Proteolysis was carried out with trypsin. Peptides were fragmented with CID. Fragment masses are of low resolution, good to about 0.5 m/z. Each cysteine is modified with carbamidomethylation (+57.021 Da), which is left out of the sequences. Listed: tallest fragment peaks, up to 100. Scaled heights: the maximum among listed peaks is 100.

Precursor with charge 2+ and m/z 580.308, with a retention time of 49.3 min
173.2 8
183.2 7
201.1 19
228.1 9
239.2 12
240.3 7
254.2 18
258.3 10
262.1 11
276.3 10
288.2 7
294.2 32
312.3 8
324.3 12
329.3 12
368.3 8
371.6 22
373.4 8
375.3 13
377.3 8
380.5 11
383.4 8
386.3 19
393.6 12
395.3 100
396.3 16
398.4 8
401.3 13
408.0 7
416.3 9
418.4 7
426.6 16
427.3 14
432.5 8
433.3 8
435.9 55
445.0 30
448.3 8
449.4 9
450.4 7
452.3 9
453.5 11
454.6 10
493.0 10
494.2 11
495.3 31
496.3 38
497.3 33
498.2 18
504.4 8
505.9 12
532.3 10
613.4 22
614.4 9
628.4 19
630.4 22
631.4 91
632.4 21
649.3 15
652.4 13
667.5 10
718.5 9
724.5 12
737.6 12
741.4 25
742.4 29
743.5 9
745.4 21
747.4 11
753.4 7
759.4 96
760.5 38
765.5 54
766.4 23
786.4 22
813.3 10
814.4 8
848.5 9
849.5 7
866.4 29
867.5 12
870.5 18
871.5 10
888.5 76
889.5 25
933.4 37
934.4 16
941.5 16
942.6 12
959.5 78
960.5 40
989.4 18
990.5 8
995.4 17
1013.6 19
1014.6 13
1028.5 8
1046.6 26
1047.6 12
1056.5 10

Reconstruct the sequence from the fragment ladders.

In neutral form, the 2+ precursor at m/z 580.308 has a mass of 1158.601 Da.

y-ion series, C-terminus onward, starting at 19.018 (water plus a proton):
y2 294.2: +275.2 = a gap that may be C(+57.02) + D, or F + K/Q, or K/Q + M(+15.99) (this step gives no order)
y3 395.3: +101.1 = T
y4 532.3: +137.0 = H
y5 631.4: +99.1 = V
y6 759.4: +128.0 = K/Q
y7 888.5: +129.1 = E
y8 959.5: +71.0 = A
y9 1046.6: +87.1 = S
Last y ion to whole peptide (MH+): 113.0 = L/I

We read the b series from the N-terminus, starting from a proton (1.007):
b2 201.1: +200.1 = a gap that may be A + E, or L/I + S, or T + V (this step gives no order)
b4 401.3: +200.2 = a gap that may be A + E, or L/I + S, or T + V (this step gives no order)
b6 628.4: +227.1 = a gap that may be A + R, or K/Q + V, or L/I + N (this step gives no order)
b7 765.5: +137.1 = H
b8 866.4: +100.9 = T
b9 1013.6: +147.2 = F
From the last b ion to the whole peptide (MH+, less water): 128.0 = K/Q

Match: LSAEQVHTFK, calculated mass 1158.603 Da. The ladders do not distinguish L from I or K from Q.

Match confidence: very high, 99%
Explained peaks:
173.2 a2
183.2 b2-H2O
201.1 b2
254.2 b3-H2O
294.2 y2
373.4 a4
377.3 y3-H2O
380.5 y6++
395.3 y3
396.3 y3 isotope
401.3 b4
445.0 y7++
532.3 y4
613.4 y5-H2O
628.4 b6
631.4 y5
632.4 y5 isotope
741.4 y6-H2O
742.4 y6-NH3
743.5 y6-NH3 isotope
747.4 b7-H2O
759.4 y6
760.5 y6 isotope
765.5 b7
766.4 b7 isotope
848.5 b8-H2O
866.4 b8
867.5 b8 isotope
870.5 y7-H2O
871.5 y7-H2O isotope
888.5 y7
889.5 y7 isotope
941.5 y8-H2O
942.6 y8-H2O isotope
959.5 y8
960.5 y8 isotope
1013.6 b9
1014.6 b9 isotope
1028.5 y9-H2O
1046.6 y9
1047.6 y9 isotope